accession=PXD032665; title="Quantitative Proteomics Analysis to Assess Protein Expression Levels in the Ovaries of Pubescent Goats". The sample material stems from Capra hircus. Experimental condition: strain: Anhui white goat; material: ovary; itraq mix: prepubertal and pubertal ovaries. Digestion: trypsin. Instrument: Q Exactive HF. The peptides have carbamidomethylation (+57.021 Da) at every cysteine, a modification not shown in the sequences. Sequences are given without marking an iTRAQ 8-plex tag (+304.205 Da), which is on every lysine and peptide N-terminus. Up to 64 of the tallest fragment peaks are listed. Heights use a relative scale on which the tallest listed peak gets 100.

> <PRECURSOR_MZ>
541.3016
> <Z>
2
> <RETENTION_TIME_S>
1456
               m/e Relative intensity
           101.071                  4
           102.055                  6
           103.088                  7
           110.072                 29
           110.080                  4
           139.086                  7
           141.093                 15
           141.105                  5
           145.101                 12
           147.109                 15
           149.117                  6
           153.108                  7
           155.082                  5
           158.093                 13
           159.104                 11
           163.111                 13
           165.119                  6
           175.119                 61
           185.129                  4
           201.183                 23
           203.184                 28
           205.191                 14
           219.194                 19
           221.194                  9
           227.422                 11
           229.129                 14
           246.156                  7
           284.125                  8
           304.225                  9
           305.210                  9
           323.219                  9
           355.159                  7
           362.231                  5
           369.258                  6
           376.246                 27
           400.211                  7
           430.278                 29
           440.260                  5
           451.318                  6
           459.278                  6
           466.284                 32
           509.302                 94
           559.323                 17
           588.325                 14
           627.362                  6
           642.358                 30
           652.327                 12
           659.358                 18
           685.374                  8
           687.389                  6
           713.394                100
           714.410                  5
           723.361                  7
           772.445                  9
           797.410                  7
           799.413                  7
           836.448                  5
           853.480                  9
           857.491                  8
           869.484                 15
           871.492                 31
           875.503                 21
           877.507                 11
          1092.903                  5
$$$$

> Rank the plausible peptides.
AM(ox)EALAR (confidence 0.99)

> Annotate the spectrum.
E immonium at 102.06 | y1-17 at 158.09 | y1 at 175.12 | y2-17 at 229.13 | y2 at 246.16 | cleaved tag at 305.21 | b1 at 376.25 | y4 at 430.28 | precursor-64^2+ at 509.30 | y5 at 559.32 | b3-64 at 588.33 | y6-64 at 642.36 | b3 at 652.33 | b4 at 723.36 | b5-64 at 772.45 | b5 at 836.45